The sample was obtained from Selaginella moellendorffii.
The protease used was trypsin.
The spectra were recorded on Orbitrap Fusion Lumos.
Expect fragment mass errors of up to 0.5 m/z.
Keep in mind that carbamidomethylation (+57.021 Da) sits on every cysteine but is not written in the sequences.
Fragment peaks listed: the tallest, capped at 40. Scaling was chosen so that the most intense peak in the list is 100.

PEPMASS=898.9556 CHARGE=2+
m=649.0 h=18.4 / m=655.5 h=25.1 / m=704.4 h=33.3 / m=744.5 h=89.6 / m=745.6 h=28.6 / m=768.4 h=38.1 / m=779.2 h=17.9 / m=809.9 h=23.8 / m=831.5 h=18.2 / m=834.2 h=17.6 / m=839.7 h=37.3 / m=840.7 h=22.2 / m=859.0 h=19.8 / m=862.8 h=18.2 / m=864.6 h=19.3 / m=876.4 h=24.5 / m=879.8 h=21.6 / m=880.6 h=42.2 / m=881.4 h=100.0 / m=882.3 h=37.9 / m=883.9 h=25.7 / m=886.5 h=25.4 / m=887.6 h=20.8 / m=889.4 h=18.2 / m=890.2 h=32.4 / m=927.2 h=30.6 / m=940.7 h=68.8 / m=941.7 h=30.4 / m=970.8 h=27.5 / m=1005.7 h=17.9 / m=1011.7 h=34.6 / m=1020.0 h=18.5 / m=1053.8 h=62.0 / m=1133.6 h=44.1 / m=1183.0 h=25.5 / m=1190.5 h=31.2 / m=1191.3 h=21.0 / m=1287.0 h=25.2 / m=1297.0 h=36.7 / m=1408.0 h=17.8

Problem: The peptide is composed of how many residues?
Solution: 15 amino acid residues.

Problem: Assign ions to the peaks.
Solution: 655.5 = y5+, 768.4 = y6+, 839.7 = y7+, 940.7 = y8+, 1053.8 = y9+, 1183.0 = y10+, 1297.0 = y11+, 649.0 = y11++, 779.2 = y13++, 744.5 = b6+, 1011.7 = b9-H2O+, 890.2 = prec-H2O++, 745.6 = b6+ M+1, 840.7 = y7+ M+1, 941.7 = y8+ M+1

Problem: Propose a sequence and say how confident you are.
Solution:
- (-17.03)-QEFINELTALEEHLK	confident, 99%